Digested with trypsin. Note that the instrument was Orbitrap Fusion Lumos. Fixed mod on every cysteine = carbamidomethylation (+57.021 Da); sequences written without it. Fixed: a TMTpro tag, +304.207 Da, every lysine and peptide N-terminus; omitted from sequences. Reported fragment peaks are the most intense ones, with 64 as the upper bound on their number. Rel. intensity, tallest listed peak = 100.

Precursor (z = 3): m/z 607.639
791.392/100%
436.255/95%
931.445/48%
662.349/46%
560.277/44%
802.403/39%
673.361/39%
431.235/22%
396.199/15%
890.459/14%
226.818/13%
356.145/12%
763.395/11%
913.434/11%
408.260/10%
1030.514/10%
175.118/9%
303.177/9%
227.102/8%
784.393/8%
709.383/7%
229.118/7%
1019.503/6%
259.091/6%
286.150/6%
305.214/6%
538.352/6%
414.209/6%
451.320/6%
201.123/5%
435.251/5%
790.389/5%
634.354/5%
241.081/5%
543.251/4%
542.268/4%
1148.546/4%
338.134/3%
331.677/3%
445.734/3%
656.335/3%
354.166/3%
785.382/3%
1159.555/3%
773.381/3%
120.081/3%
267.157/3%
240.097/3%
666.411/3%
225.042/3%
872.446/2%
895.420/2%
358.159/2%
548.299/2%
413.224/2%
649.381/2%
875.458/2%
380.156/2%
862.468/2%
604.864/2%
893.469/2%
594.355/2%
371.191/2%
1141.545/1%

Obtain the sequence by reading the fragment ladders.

The precursor, m/z 607.639 with charge state 3+, has neutral mass 1819.895 Da.

The y series goes from the C-terminus, and its starting value is water plus a proton (19.018):
y1 175.118: +156.100 = R
y2 303.177: +128.059 = Q
y3 431.235: +128.058 = Q
y4 560.277: +129.042 = E
y5 673.361: +113.084 = L/I
y6 802.403: +129.042 = E
y7 931.445: +129.042 = E
y8 1030.514: +99.069 = V
y9 1159.555: +129.041 = E
Delta mass, final y ion to intact peptide (MH+): 661.35 = an unread stretch

b series (read from the N-terminus; start 1.007, a proton):
b1 436.255: +435.248 = M with the terminal +304.21
b3 662.349: +226.094 = a gap consistent with E + P
b4 791.392: +129.043 = E
b5 890.459: +99.067 = V
b6 1019.503: +129.044 = E
b7 1148.546: +129.043 = E

Together the steps give M[226.094]EVEELEQQR, with each open stretch written as its mass. Leu and Ile weigh the same, so both are written L.

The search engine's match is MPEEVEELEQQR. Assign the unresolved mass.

226.094 Da is PE, whose residues add up to 226.095.
Total: 1819.895 Da calculated, 1819.895 Da from the precursor.

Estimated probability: 0.99
Fragment annotation: 175.12 y1, 303.18 y2, 431.24 y3, 560.28 y4, 673.36 y5, 802.40 y6, 931.45 y7, 1030.51 y8, 1159.56 y9, 436.26 b1, 662.35 b3, 791.39 b4, 890.46 b5, 1019.50 b6, 1148.55 b7, 286.15 y2-NH3, 413.22 y3-H2O, 414.21 y3-NH3, 542.27 y4-H2O, 543.25 y4-NH3, 656.34 y5-NH3, 784.39 y6-H2O, 785.38 y6-NH3, 913.43 y7-H2O, 1141.55 y9-H2O, 773.38 b4-H2O, 872.45 b5-H2O, 408.26 a1, 634.35 a3, 763.40 a4, 862.47 a5, 201.12 int. EV-CO, 227.10 int. PE, 229.12 int. EV, 241.08 int. EE-H2O, 259.09 int. EE, 338.13 int. PEE-H2O, 356.15 int. PEE, 358.16 int. EEV, 371.19 int. LEQ, 305.21 intact tag